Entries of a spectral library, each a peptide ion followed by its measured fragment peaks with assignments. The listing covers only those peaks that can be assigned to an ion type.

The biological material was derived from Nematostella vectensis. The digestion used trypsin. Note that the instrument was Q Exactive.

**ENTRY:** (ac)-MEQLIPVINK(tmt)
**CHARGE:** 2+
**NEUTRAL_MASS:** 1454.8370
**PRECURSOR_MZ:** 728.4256
* 101.07   52 "imm. Q"
* 102.05   99 "imm. E"
* 104.05   17 "imm. M"
* 146.06   61 "a1"
* 169.13   86 "internal-PV-CO"
* 174.06   253 "b1"
* 197.13   104 "internal-PV"
* 214.15   33 "internal-QL-CO"
* 230.17   231 "cleaved tag"
* 240.10   333 "internal-EQ-H2O"
* 242.15   37 "internal-QL"
* 258.11   621 "internal-EQ"
* 303.10   329 "b2"
* 310.21   29 "internal-IPV"
* 353.18   21 "internal-EQL-H2O"
* 371.19   40 "internal-EQL"
* 376.27   132 "y1"
* 400.26   33 "y5²⁺"
* 413.15   20 "b3-H2O"
* 431.16   463 "b3"
* 473.29   22 "y2-NH3"
* 490.32   270 "y2"
* 544.24   146 "b4"
* 603.40   224 "y3"
* 702.47   54 "y4"
* 782.49   42 "y5-NH3"
* 799.52   999 "y5"
* 912.60   71 "y6"
//
Confidence: 99%

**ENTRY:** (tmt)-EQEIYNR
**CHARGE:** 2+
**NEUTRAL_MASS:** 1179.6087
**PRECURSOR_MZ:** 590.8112
* 112.09   174 "imm. R-NH3"
* 136.08   574 "imm. Y"
* 158.09   176 "y1-NH3"
* 175.12   925 "y1"
* 230.17   743 "cleaved tag"
* 272.13   258 "y2-NH3"
* 331.22   141 "a1"
* 359.21   227 "b1"
* 435.20   109 "y3-NH3"
* 452.22   93 "y3"
* 487.27   199 "b2"
* 565.31   254 "y4"
* 581.81   136 "prec-H2O²⁺"
* 582.30   486 "prec-NH3²⁺"
* 588.32   147 "a3"
* 616.31   999 "b3"
* 694.35   96 "y5"
* 701.40   112 "a4"
* 729.40   510 "b4"
* 822.41   231 "y6"
* 892.46   276 "b5"
//
Confidence: 99%